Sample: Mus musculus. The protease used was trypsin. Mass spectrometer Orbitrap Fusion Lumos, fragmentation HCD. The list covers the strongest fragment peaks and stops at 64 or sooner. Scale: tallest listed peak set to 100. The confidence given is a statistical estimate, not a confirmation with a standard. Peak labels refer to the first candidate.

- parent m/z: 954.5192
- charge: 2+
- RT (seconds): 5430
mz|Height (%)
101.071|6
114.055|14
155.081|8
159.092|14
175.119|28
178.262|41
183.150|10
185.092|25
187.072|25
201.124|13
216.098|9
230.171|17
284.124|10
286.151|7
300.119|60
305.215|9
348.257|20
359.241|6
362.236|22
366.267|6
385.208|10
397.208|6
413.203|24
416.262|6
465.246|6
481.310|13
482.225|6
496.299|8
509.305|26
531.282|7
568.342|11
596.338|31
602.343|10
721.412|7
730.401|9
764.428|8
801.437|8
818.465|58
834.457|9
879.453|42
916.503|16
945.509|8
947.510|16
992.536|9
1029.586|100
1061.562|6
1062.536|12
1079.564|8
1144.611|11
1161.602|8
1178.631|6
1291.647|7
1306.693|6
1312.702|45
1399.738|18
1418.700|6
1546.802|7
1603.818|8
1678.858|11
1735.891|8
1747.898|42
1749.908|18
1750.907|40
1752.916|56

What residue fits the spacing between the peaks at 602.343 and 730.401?
That is a gap of 128.058, so it matches glutamine (Q) (residue mass 128.059).

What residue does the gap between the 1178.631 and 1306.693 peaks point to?
Gap 128.062: glutamine (Q), residue mass 128.059.

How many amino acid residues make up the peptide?
Residue count: 14.

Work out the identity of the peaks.
  175.12 y1 +R
  416.26 y3 +LQ
  602.34 y4 +W
  730.40 y5 +Q
  916.50 y7 +SV
  1029.59 y8 +I
  1144.61 y9 +D
  1312.70 y11 +PA
  1399.74 y12 +S
  1546.80 y13 +F
  362.24 b1 +[+304.2071]-G
  509.31 b2 +F
  596.34 b3 +S
  764.43 b5 +PA
  879.45 b6 +D
  992.54 b7 +I
  1079.56 b8 +S
  1178.63 b9 +V
  1306.69 b10 +Q
  286.15 y2-NH3
  1061.56 b8-H2O
  481.31 a2
  568.34 a3
  945.51 precursor-H2O^2
  185.09 int(SP)
  187.07 int(AD)
  201.12 int(IS)
  284.12 int(PAD)
  397.21 int(PADI)
  101.07 imm Q
  159.09 imm W
  305.22 cleaved tag

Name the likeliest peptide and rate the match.
[+304.2071]-GFSPADISVQWLQR (0.99)

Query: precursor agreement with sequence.
Theory gives m/z 954.5186; the error is then +0.7 ppm.

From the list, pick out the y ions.
y1, y3, y4, y5, y7, y8, y9, y11, y12 and y13.

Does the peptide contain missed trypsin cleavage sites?
Missed cleavages: none.

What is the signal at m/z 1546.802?
At m/z 1546.802 the ion is y13, which denotes the last 13 residues (FSPADISVQWLQR), charge 1+.